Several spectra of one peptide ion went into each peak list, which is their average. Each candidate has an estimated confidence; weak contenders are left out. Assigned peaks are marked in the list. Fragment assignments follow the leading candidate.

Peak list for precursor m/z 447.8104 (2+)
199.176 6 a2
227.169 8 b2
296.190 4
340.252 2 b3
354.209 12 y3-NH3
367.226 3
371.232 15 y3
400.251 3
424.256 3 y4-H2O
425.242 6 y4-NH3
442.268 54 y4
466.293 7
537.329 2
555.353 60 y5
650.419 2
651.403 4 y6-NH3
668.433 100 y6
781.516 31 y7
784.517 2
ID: LLLIAPVR (confidence 99%)
Cleavages seen: 5 of 7; Order not shown by the fragments: P6-R8

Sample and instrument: Source organism: Zea mays. Fragmentation was done with CID.